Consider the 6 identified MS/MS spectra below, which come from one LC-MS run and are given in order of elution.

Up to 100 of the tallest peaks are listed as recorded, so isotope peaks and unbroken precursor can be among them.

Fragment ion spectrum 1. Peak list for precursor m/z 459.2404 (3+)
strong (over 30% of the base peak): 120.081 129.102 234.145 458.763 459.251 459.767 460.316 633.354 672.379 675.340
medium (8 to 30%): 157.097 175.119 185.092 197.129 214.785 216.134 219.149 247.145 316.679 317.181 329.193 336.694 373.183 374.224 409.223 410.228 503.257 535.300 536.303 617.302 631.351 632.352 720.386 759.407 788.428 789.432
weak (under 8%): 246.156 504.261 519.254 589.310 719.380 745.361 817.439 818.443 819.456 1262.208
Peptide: RSEPFQKEQAR 99%
Fragment annotation: y_1 at 175.12; y_2 at 246.16; y_4 at 503.26; y_5 at 631.35; y_6 at 759.41; b_3 at 373.18; b_5 at 617.30; b_6 at 745.36; a_5 at 589.31; immonium F at 120.08; y_4+i at 504.26

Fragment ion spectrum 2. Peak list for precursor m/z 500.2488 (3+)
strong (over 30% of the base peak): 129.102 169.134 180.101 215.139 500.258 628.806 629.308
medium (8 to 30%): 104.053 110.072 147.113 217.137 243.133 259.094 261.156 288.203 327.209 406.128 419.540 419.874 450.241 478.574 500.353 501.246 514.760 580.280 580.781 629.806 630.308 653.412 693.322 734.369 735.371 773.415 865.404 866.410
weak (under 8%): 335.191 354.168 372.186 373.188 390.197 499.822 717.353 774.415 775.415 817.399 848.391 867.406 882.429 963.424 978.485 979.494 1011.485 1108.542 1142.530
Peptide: LEPMETERSPGPR 99%
Fragment annotation: y_6^2 at 335.19; y_8^2 at 450.24; y_9^2 at 514.76; y_10^2 at 580.28; y_11^2 at 628.81; y_11^3 at 419.54; y_12^2 at 693.32; b_2 at 243.13; y_8-NH3 at 882.43; y_9-NH3 at 1011.49; y_10-NH3 at 1142.53; a_2 at 215.14; immonium M at 104.05; y_11^3+i at 419.87; y_10^2+i at 580.78; y_11^2+i at 629.31; y_11^2+2i at 629.81; y_11^2+3i at 630.31

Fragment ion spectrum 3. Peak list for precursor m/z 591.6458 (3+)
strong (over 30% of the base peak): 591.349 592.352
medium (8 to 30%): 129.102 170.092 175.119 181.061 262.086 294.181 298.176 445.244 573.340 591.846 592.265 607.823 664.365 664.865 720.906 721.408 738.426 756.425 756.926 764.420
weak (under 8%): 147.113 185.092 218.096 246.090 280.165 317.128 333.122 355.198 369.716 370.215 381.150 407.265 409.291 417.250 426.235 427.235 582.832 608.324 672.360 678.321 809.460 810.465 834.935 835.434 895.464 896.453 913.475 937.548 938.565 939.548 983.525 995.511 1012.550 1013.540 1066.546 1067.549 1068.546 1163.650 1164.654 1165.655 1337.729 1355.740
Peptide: NM(+15.99)ALLSQLYHSPARR 90%
Fragment annotation: y_1 at 175.12; y_10^2 at 607.82; y_11^2 at 664.37; y_12^2 at 720.91; y_13^2 at 756.43; b_2 at 262.09; b_3 at 333.12; M(+15.99)ALL internal at 445.24; y_10^2+i at 608.32; y_11^2+i at 664.87; y_12^2+i at 721.41; y_13^2+i at 756.93
Further peaks fit a co-eluting peptide: DHQTITIQEMPEKAPAGQLPR/4 at m/z 590.81, with b_3 at 381.15; y_7 at 738.43; y_8 at 809.46; y_11 at 1163.65

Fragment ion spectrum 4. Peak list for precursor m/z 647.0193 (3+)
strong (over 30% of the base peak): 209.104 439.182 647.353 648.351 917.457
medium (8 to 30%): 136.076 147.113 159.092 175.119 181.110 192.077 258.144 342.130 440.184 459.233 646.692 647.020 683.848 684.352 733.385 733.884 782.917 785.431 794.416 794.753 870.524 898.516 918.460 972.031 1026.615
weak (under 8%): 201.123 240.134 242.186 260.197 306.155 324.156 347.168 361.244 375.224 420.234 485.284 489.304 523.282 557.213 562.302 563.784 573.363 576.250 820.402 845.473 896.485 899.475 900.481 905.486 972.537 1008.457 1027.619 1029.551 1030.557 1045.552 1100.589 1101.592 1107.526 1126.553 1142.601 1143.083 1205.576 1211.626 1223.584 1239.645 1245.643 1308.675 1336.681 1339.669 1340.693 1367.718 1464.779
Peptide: YLREPLWAAHEVVVEK 90%
Fragment annotation: y_1 at 147.11; y_3 at 375.22; y_5 at 573.36; y_7^2 at 420.23; b_4 at 562.30; b_8 at 1029.55; b_9 at 1100.59; b_11^2 at 683.85; b_12^2 at 733.39; b_13^2 at 782.92; y_2-H2O at 258.14; precursor^3 at 647.02; immonium Y at 136.08; immonium W at 159.09; precursor^3+i at 647.35; b_11^2+i at 684.35; b_12^2+i at 733.88; b_8+i at 1030.56; b_9+i at 1101.59

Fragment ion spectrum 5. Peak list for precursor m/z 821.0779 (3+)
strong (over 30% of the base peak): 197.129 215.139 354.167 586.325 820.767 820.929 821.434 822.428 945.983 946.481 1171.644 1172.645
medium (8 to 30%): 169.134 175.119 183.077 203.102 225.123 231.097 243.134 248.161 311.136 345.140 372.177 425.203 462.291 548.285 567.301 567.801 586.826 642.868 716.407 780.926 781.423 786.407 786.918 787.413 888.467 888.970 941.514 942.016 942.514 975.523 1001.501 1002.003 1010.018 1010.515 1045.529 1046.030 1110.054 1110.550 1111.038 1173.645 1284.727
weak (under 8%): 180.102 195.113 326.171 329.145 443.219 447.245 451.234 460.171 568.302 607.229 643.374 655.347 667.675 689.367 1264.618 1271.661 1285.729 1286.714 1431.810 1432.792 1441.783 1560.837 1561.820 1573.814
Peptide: EIEAQDSQEFLPVAGNRDTLTK 99%
Fragment annotation: y_2 at 248.16; y_4 at 462.29; y_9 at 975.52; y_11 at 1171.64; y_11^2 at 586.33; y_12 at 1284.73; y_12^2 at 642.87; y_13^2 at 716.41; y_14 at 1560.84; y_14^2 at 780.93; y_16^2 at 888.47; y_17^2 at 945.98; y_18^2 at 1010.02; y_19^2 at 1045.53; y_20^2 at 1110.05; b_2 at 243.13; b_3 at 372.18; b_4 at 443.22; y_18-NH3^2 at 1001.50; b_2-H2O at 225.12; b_3-H2O at 354.17; b_4-H2O at 425.20; a_2 at 215.14; PV-CO internal at 169.13; PV internal at 197.13; EAQ-H2O internal at 311.14; EAQ internal at 329.15; SQE internal at 345.14; DSQE internal at 460.17; y_11^2+i at 586.83; y_12^2+i at 643.37; y_14^2+i at 781.42; y_16^2+i at 888.97; y_17^2+i at 946.48; y_18-NH3^2+i at 1002.00; y_18^2+i at 1010.52; y_19^2+i at 1046.03; y_20^2+i at 1110.55; y_11+i at 1172.65; y_11+2i at 1173.65; y_12+i at 1285.73

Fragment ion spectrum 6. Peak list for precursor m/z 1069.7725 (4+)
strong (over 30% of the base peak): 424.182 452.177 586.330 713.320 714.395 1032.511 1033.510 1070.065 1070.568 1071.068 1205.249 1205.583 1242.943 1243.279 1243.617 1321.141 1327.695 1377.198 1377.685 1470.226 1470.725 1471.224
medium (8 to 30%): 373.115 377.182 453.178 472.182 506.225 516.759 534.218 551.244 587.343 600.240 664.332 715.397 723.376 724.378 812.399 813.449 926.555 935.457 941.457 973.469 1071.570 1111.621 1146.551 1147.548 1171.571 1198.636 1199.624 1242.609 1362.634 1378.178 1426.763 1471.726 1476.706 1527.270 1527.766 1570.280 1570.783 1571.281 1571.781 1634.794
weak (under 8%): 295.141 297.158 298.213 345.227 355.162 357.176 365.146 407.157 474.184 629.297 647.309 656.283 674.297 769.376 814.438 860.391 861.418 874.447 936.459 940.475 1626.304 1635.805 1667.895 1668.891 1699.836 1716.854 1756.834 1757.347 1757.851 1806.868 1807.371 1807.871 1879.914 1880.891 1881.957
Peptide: SSNYVLTDEQSLWIEDTTKSVYQLLSENPPDGERFSK 90%
Fragment annotation: y_6 at 723.38; y_8 at 935.46; y_9 at 1032.51; y_9^2 at 516.76; y_10 at 1146.55; y_12 at 1362.63; y_15 at 1716.85; y_16 at 1879.91; y_25^2 at 1470.23; y_27^2 at 1570.28; y_31^2 at 1806.87; y_32^3 at 1242.61; b_4 at 452.18; b_5 at 551.24; b_6 at 664.33; y_11-H2O^2 at 629.30; y_15-NH3 at 1699.84; b_5-NH3 at 534.22; b_6-NH3 at 647.31; a_4 at 424.18; SNY internal at 365.15; NYV internal at 377.18; TDEQ internal at 474.18; b_4+i at 453.18; y_6+i at 724.38; y_8+i at 936.46; y_9+i at 1033.51; y_10+i at 1147.55; y_32^3+i at 1242.94; y_32^3+2i at 1243.28; y_32^3+3i at 1243.62; y_25^2+i at 1470.73; y_25^2+2i at 1471.22; y_25^2+3i at 1471.73; y_27^2+i at 1570.78; y_27^2+2i at 1571.28; y_27^2+3i at 1571.78; y_31^2+i at 1807.37; y_31^2+2i at 1807.87

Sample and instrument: Organism: Mus musculus. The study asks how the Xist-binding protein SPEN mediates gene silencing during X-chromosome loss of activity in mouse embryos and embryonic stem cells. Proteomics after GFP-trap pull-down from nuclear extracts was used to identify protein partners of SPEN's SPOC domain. Recorded for this sample: material: nuclear extract; extract: GFP-trap immunoprecipitate. Digest: trypsin. Fragment spectra were generated by HCD and measured on Q Exactive HF-X.